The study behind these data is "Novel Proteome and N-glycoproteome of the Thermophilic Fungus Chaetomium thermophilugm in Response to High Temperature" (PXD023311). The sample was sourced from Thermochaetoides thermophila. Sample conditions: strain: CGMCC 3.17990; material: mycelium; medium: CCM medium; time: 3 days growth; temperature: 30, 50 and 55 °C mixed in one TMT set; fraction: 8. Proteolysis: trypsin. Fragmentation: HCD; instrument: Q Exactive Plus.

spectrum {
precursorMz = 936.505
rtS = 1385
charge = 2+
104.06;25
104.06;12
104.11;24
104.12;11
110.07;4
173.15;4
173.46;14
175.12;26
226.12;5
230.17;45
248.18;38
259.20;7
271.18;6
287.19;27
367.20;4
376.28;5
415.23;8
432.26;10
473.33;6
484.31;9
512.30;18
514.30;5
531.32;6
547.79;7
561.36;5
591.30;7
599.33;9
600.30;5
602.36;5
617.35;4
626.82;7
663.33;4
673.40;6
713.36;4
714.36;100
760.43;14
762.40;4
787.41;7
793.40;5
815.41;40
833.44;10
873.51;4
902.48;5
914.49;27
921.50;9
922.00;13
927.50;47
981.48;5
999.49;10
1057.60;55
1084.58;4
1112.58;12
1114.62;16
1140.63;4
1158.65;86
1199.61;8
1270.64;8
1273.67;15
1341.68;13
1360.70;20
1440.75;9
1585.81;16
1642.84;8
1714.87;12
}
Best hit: (tmt)-GPQSDTPSISAAVGSLR
Confidence in the match: 0.99
Calculated mass: 1870.9951 Da
Intensity explained: 70%
Protein match: Amidohydrolase-related domain-containing protein (CTHT_0019320, G0S318)
Location: 753-769
Species: Chaetomium thermophilum
Neutral mass: 1870.995 Da
Order not shown by the fragments: P2-Q3, P7-S8, G14-L16
Peak annotations: y1 at 175.12, int(PQ) at 226.12, tag ion at 230.17, a1 at 259.20, y2-NH3 at 271.18, b1 at 287.19, y4-NH3 at 415.23, y4 at 432.26, a3 at 484.31, b3 at 512.30, y5-NH3 at 514.30, y5 at 531.32, b4 at 599.33, y6 at 602.36, y7 at 673.40, b5 at 714.36, y8 at 760.43, a6 at 787.41, y16 2+ at 793.40, b6 at 815.41, y9 at 873.51, prec-H2O 2+ at 927.50, b8-H2O at 981.48, b8 at 999.49, y11 at 1057.60, a9 at 1084.58, b9 at 1112.58, y12-H2O at 1140.63, y12 at 1158.65, b10 at 1199.61, b11 at 1270.64, y13 at 1273.67, b12 at 1341.68, y14 at 1360.70, b13 at 1440.75, y16 at 1585.81